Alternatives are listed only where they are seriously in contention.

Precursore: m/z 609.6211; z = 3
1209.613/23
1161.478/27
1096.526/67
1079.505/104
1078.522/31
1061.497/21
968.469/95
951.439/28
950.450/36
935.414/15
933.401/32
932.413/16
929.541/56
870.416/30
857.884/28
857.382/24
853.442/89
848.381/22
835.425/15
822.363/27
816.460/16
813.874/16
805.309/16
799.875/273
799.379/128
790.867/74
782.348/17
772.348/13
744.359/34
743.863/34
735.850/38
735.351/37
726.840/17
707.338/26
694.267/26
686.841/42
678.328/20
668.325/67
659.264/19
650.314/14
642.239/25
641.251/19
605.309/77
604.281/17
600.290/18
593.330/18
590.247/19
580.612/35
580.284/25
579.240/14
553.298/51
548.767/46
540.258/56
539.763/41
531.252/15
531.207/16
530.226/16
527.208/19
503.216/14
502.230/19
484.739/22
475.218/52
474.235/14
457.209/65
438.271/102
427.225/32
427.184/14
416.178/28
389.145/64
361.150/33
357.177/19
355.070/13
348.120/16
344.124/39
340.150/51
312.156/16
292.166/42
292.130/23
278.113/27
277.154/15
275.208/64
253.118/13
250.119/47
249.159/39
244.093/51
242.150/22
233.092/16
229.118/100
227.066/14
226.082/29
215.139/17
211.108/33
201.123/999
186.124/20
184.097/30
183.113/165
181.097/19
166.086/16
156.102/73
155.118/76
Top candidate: DIEN(-nh3)YIQDGKDDYKK
Est. probability: 0.75
Precursor neutral mass: 1825.841 Da
Peak identities: GK internal (186.124), a2 (201.123), b2-18 (211.108), EN(-nh3) internal (227.066), b2 (229.118), IQ internal (242.150), QD internal (244.093), y2 (275.208), y4^2+ (277.154), YK internal (292.166), b3-18 (340.150), IQD internal (357.177), DGKD internal (416.178), y7^2+ (427.225), y3 (438.271), y8^2+ (484.739), N(-nh3)YIQ internal (502.230), IEN(-nh3)Y internal (503.216), y9-18^2+ (539.763), y9-17^2+ (540.258), y9^2+ (548.767), y4 (553.298), y10^2+ (605.309), y5-18 (650.314), y5 (668.325), y11-17^2+ (678.328), y11^2+ (686.841), y12-17^2+ (726.840), y12^2+ (735.351), y12^2+ isotope (735.850), y13-18^2+ (790.867), y13^2+ (799.875), y7-18 (835.425), y7 (853.442), y8-18 (950.450), y8-17 (951.439), y8 (968.469), y9-18 (1078.522), y9-17 (1079.505), y9 (1096.526), y10 (1209.613)

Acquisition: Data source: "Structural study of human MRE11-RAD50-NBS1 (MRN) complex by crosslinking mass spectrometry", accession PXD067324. Material from Homo sapiens was analysed. Conditions of this sample: material: purified recombinant MRN complex with ATM and DNA; strain: Expi293F (expression host); treatment: BS3 crosslinking with 80 bp dsDNA, ATP and ATM; extract: in-gel trypsin digest. Proteins were proteolysed with trypsin. The measurements were made on Orbitrap Exploris 480. Fragment m/z values are singly charged equivalents where a charge could be assigned, and as recorded otherwise.